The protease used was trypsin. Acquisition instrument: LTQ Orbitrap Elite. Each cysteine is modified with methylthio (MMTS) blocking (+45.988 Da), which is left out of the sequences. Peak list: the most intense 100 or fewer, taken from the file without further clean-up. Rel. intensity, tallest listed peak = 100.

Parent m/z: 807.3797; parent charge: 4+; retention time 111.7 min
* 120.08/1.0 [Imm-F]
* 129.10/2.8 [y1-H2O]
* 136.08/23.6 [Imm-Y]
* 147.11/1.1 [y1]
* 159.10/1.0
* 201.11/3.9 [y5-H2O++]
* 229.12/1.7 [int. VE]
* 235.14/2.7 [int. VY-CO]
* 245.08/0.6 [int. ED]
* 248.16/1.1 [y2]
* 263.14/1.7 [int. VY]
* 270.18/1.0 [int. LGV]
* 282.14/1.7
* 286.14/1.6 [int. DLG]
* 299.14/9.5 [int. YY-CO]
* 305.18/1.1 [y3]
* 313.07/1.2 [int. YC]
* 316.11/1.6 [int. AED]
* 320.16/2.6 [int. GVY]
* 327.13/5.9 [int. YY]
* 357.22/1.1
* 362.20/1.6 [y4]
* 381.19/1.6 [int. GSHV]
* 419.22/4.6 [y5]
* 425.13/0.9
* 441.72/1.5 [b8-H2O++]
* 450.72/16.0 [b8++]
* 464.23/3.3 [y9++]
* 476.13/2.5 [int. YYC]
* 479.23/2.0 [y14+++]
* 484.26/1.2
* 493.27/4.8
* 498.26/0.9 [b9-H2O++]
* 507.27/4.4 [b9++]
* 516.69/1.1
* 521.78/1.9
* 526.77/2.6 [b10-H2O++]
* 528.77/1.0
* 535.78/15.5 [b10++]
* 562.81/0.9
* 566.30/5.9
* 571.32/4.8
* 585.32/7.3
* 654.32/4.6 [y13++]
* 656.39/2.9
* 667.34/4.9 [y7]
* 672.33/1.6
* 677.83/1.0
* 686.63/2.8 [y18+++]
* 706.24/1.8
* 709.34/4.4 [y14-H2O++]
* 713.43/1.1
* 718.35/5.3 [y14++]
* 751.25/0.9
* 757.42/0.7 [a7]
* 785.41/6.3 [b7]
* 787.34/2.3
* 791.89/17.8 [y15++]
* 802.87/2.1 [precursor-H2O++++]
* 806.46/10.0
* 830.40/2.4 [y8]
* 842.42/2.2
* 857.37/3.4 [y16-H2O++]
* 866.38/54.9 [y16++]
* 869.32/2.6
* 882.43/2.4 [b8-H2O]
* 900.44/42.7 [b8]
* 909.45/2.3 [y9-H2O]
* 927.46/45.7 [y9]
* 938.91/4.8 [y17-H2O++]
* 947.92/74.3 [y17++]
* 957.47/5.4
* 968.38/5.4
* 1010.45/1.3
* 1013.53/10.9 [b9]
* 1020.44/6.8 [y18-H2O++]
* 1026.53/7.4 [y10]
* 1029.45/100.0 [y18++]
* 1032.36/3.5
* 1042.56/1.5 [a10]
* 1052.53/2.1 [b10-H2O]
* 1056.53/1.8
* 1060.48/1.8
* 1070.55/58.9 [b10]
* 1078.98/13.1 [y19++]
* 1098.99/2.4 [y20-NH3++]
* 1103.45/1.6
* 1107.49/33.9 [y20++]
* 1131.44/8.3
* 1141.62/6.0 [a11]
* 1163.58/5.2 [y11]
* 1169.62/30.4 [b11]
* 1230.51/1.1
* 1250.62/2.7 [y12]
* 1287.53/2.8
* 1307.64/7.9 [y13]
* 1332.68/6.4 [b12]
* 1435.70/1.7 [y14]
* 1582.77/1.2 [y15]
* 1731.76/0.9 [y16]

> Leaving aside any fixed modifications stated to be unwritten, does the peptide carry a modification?
Nope.

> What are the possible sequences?
ISRVEAEDLGVYYCFQGSHVPYTFGGGTK
Estimated probability: 99%

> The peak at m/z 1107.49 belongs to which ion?
That peak, m/z 1107.49, is y20++: the last 20 residues (GVYYCFQGSHVPYTFGGGTK), charge 2+.

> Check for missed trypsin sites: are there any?
Cleavage did not occur after R3; the total is 1.

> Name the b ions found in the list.
b7, b8, b9, b10, b11 and b12.